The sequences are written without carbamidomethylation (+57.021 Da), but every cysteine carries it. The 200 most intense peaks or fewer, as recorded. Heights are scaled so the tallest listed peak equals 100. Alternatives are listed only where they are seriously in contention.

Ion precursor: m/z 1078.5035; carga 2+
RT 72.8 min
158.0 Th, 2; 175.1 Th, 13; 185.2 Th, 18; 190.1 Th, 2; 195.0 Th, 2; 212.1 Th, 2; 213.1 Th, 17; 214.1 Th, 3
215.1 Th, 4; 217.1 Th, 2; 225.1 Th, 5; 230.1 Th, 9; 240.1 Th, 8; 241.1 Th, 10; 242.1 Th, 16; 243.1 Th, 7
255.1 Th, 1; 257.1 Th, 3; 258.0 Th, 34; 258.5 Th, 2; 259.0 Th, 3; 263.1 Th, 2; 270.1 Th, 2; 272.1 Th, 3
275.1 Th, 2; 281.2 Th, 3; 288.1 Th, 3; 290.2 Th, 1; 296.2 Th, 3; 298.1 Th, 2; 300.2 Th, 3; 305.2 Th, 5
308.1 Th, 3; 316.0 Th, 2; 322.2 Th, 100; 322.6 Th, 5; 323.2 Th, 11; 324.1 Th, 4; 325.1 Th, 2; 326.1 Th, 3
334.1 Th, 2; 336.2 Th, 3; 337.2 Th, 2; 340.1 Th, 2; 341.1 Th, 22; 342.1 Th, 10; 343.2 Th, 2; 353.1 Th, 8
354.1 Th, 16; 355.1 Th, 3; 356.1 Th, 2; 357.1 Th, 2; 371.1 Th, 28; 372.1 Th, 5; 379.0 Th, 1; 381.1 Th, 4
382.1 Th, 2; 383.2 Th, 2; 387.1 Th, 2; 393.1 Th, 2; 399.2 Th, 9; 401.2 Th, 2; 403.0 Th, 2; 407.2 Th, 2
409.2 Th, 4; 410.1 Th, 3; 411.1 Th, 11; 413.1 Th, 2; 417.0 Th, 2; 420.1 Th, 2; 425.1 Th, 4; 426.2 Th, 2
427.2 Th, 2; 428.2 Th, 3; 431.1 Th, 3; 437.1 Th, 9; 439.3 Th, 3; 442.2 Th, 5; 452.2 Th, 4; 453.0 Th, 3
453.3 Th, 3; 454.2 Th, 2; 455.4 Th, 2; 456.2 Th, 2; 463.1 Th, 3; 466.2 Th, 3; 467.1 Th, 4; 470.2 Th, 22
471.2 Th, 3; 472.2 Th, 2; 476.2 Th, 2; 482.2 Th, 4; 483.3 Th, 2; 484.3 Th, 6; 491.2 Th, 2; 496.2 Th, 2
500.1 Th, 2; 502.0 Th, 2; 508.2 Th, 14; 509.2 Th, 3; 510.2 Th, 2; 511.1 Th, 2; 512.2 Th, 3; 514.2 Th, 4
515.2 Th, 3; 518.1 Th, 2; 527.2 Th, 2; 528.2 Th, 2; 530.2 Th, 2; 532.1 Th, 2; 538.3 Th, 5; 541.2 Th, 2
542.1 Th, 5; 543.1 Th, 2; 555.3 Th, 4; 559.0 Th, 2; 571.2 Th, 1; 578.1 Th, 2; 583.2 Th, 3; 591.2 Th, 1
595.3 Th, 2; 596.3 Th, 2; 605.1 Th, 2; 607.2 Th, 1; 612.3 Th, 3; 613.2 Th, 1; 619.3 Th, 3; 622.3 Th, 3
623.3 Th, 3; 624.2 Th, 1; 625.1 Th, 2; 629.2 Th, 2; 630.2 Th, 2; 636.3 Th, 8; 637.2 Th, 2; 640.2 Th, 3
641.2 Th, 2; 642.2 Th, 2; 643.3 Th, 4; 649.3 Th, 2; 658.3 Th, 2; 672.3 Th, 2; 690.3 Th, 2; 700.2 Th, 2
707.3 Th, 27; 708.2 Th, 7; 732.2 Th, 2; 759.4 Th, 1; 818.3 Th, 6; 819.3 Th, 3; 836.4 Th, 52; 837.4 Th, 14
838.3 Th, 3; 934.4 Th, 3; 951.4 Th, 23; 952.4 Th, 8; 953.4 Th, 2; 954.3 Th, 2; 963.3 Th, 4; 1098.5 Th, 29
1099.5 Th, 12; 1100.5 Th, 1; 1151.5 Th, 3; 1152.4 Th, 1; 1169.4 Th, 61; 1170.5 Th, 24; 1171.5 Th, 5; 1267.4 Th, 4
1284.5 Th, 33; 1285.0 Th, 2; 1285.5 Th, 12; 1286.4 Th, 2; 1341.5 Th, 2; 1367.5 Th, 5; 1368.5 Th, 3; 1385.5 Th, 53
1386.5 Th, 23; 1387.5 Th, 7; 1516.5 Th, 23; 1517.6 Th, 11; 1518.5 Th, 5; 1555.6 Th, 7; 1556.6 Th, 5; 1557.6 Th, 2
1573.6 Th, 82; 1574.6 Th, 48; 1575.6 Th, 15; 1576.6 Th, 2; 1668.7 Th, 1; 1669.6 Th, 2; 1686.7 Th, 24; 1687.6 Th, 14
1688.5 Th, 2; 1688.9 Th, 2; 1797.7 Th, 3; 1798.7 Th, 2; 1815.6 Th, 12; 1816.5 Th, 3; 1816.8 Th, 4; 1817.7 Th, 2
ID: VLQELGMTDAFDEAQADFR (confident, 99%)
Modified residues: none
Calculated monoisotopic mass: 2154.9892 Da
Mass error: +1.5 ppm
Bond coverage: 17 of 18
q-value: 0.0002
Observed mass: 2154.992 Da
Order not shown by the fragments: V1-L2
What each peak is:
322.2	y(2)
1573.6	y(14)
1169.4	y(10)
1385.5	y(12)
836.4	y(7)
1574.6	y(14) M+1
1284.5	y(11)
1098.5	y(9)
707.3	y(6)
1686.7	y(15)
1170.5	y(10) M+1
951.4	y(8)
1516.5	y(13)
1386.5	y(12) M+1
341.1	b(3)
470.2	b(4)
185.2	a(2)
213.1	b(2)
1687.6	y(15) M+1
508.2	y(4)
837.4	y(7) M+1
175.1	y(1)
1099.5	y(9) M+1
1815.6	y(16)
1517.6	y(13) M+1
437.1	y(3)
636.3	y(5)
952.4	y(8) M+1
708.2	y(6) M+1
1555.6	y(14)-H2O
818.3	y(7)-H2O
442.2	a(4)
1367.5	y(12)-H2O
305.2	y(2)-NH3
452.2	b(4)-H2O
1267.4	y(11)-NH3
555.3	a(5)
1816.5	y(16) M+1
1797.7	y(16)-H2O
583.2	b(5)
509.2	y(4) M+1
471.2	b(4) M+1
619.3	y(5)-NH3
1151.5	y(10)-H2O
623.3	b(6)-NH3
622.3	b(6)-H2O
640.2	b(6)
934.4	y(8)-NH3
612.3	a(6)
195.0	b(2)-H2O
158.0	y(1)-NH3
420.1	y(3)-NH3
491.2	y(4)-NH3
637.2	y(5) M+1
624.2	b(6)-NH3 M+1

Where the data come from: Digestion protease: trypsin. Note that fragmentation was by HCD. Fragment m/z values are accurate only to about 0.5.